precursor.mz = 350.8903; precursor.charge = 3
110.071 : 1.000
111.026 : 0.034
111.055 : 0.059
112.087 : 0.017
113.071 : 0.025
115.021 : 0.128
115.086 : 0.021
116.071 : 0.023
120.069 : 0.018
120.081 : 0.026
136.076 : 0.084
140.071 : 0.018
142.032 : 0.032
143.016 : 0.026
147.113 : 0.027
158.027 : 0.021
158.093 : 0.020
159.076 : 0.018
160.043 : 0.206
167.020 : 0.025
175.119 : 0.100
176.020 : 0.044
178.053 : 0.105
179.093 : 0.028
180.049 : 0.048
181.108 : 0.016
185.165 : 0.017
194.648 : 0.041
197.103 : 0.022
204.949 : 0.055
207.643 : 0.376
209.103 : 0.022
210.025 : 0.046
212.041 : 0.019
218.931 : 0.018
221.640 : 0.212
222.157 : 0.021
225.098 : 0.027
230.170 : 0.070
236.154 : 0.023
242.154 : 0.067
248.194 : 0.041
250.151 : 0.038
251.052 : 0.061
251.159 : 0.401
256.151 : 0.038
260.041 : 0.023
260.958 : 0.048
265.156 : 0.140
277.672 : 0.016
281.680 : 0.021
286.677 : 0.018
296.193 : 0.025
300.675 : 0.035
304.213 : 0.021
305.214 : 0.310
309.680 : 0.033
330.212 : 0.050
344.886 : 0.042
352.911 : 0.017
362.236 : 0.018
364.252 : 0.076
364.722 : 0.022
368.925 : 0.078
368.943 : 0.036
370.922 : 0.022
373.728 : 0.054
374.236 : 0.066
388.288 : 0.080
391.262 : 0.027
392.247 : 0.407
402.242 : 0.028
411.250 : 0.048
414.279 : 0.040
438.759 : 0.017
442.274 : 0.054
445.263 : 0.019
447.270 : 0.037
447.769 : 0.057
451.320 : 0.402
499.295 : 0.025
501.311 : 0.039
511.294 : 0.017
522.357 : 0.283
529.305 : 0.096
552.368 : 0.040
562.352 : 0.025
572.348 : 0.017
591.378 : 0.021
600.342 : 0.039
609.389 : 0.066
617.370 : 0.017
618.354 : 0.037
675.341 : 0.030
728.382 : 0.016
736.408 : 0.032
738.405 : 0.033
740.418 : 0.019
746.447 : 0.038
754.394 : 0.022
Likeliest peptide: TRAISAK[TMTpro] (0.65); another sequence or form (0.35)
Measured neutral mass: 1049.649 Da
Marked peaks: 451.320 y1 +K[TMTpro], 522.357 y2 +A, 609.389 y3 +S, 442.274 b4, 221.640 b4++, 529.305 b5 +S, 265.156 b5++, 600.342 b6 +A, 300.675 b6++, 591.378 y3-H2O, 296.193 y3-H2O++, 511.294 b5-H2O, 256.151 b5-H2O++, 414.279 a4, 501.311 a5, 572.348 a6, 344.886 precursor-H2O+++, 112.087 immonium R-NH3, 305.214 cleaved tag

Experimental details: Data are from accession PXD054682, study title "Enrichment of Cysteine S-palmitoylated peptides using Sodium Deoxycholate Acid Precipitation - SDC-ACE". Organisms in this study: Acyrthosiphon pisum and Mus musculus. Experimental condition: material: tissue membrane protein fraction (pooled TMT mix of six tissues); tmt channels: kidney, heart, brain, liver, brown adipose tissue, white adipose tissue (2 replicates each), tissue mixture; extract: SDC-ACE enriched de-palmitoylated peptides; method: TMTpro labelling, high pH RP fractionation, Orbitrap Exploris 480, HCD; fraction: high pH fraction 04. Digestion of the proteins employed trypsin. Fragmented using HCD.